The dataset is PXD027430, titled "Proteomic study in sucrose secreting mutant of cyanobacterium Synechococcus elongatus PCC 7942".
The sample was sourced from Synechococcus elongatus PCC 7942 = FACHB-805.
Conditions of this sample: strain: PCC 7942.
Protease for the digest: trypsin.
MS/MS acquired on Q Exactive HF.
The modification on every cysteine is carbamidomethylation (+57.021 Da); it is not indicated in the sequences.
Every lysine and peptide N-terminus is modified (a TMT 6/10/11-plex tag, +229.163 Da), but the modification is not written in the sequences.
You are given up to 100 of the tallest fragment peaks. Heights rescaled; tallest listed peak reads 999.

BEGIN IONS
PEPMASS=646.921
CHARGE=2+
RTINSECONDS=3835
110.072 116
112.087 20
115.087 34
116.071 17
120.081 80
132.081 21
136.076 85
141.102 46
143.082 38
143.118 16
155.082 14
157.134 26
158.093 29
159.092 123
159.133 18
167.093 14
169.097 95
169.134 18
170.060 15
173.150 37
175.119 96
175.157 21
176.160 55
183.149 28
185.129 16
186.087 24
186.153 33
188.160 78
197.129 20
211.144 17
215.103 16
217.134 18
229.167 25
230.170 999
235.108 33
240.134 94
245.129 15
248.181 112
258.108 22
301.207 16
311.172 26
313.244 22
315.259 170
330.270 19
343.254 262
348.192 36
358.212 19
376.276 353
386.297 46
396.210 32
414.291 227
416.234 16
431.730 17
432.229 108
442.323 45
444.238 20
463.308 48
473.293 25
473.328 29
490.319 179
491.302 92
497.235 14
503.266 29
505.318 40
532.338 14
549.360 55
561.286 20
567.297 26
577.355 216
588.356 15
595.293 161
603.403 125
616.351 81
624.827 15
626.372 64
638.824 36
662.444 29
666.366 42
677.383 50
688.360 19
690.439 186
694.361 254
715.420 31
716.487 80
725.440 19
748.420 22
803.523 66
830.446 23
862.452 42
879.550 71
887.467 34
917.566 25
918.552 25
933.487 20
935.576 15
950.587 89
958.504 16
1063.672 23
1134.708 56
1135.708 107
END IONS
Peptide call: LAYLINK
Chance of being right: 99%
Mods: only the fixed ones; Theoretical neutral mass: 1291.8270 Da; Share of listed intensity explained: 50%; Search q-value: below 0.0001; Neutral mass: 1291.827 Da; Order taken from the database: none
Labelled peaks: {"y1": 376.276, "y2": 490.319, "y3": 603.403, "y4": 716.487, "y5": 879.550, "y6": 950.587, "b1": 343.254, "b2": 414.291, "b3": 577.355, "b4": 690.439, "b5": 803.523, "b6": 917.566, "y2-NH3": 473.293, "a1": 315.259, "a2": 386.297, "a3": 549.360, "a4": 662.444, "int(AYL)": 348.192, "imm(Y)": 136.076, "cleaved tag": 230.170}